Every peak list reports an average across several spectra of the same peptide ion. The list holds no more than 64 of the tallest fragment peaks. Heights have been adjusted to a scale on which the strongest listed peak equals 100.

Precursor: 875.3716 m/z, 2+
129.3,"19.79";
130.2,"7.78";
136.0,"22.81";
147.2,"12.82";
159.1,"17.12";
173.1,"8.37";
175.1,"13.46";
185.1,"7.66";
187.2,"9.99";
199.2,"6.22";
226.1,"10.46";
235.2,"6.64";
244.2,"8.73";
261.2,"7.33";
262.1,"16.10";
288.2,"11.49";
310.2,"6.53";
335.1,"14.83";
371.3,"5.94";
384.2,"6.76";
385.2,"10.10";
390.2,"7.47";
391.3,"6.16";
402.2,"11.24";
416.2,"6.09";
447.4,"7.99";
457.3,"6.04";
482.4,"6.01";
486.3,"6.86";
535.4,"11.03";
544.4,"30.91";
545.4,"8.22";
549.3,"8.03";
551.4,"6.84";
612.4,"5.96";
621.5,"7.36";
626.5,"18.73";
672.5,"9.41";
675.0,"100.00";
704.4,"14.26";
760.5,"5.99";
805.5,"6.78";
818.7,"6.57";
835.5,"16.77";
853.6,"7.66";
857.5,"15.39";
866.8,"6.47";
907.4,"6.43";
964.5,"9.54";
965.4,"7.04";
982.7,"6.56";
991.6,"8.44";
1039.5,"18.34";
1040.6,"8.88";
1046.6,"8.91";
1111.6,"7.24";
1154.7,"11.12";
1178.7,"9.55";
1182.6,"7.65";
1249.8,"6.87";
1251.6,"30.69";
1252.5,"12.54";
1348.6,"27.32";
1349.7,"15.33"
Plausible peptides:
1. TGENPPDGFMC(cam)PGGWK [99%]
Mods: carbamidomethylation on C11; Chemical formula: C76H108N20O24S2; Monoisotopic mass: 1748.7287 Da; Bonds covered: 11 of 15; Residues the ladder does not order: T1-E3, G8-F9, G14-W15
Fragment assignments: 675.0 -> y12^2+, 544.4 -> y5, 1251.6 -> y11, 1348.6 -> y12, 626.5 -> y11^2+, 1039.5 -> y9, 835.5 -> y7, 1349.7 -> y12 M+1, 704.4 -> y6, 147.2 -> y1, 1252.5 -> y11 M+1, 288.2 -> b3, 402.2 -> b4, 1154.7 -> y10, 385.2 -> b4-17, 964.5 -> y8-18, 1046.6 -> b10, 1040.6 -> y9 M+1, 545.4 -> y5 M+1, 447.4 -> y4, 390.2 -> y3, 384.2 -> b4-18, 482.4 -> b5-17

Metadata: This one is from Zea mays. Peptide fragmentation: HCD. Fragment masses are of low resolution, good to about 0.5 m/z.